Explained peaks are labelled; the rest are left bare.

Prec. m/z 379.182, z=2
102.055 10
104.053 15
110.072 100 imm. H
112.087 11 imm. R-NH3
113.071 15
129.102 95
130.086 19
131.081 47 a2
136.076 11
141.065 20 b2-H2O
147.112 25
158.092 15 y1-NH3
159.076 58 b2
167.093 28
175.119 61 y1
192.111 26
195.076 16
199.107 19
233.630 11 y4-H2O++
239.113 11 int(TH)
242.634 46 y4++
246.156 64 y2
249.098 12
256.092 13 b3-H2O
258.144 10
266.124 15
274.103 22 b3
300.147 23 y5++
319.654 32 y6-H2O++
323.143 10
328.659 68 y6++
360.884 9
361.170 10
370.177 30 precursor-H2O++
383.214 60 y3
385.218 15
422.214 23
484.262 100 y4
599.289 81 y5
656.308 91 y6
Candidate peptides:
- TGDTHAR (prob. 99%)
PTMs: none
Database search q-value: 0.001
Source protein: Synemin (Synm, Q70IV5)
Species: Mus musculus
Order taken from the database: none

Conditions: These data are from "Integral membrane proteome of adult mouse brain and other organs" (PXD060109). The sample under study is from Mus musculus. Sample conditions: genotype: wild type; material: bladder; extract: integral membrane fraction (carbonate-extracted); time: adult. Digestion of the proteins employed trypsin.